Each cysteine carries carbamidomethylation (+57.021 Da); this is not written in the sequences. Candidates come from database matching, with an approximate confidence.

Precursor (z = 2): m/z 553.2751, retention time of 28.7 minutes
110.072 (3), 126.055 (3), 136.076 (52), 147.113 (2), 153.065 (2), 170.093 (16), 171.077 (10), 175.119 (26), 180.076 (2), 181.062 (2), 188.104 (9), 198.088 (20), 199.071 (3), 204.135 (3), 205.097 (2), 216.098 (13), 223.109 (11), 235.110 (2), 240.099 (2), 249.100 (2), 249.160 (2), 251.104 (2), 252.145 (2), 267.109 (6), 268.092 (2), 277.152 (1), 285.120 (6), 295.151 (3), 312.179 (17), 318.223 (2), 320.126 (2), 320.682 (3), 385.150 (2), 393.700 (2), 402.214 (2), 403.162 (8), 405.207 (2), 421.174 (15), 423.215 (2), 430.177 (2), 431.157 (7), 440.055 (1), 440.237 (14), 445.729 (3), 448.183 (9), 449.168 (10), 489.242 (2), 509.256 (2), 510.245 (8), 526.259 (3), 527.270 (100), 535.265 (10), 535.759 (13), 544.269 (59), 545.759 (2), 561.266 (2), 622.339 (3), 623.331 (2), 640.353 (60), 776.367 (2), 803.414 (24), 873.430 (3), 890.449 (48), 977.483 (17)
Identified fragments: 110.072 is imm H, 136.076 is imm Y, 175.119 is y_1, 188.104 is a_2, 198.088 is b_2-18, 199.071 is b_2-17, 216.098 is b_2, 223.109 is int(SY-28), 251.104 is int(SY), 285.120 is b_3-18, 295.151 is y_2-17, 312.179 is y_2, 320.682 is y_5^2, 393.700 is y_6-17^2, 402.214 is y_6^2, 423.215 is y_3-17, 440.237 is y_3, 445.729 is y_7^2, 448.183 is b_4-18, 449.168 is b_4-17, 489.242 is y_8^2, 509.256 is y_4-18, 510.245 is y_4-17, 527.270 is y_4, 544.269 is precursor-18^2, 561.266 is b_5-18, 622.339 is y_5-18, 623.331 is y_5-17, 640.353 is y_5, 776.367 is b_7-18, 803.414 is y_6, 873.430 is y_7-17, 890.449 is y_7, 977.483 is y_8
Shortlist:
1. QSSYLSQHR	0.99
Elemental formula: C46H72N16O16
Share of listed intensity explained: 81%
Bond coverage: 8 of 8
Protein match: Zinc finger protein 232 (ZNF232, Q9UNY5)
Location: 398-406
Residues whose order the peaks leave open: none

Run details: Origin (species): Homo sapiens. Fragmentation type: HCD.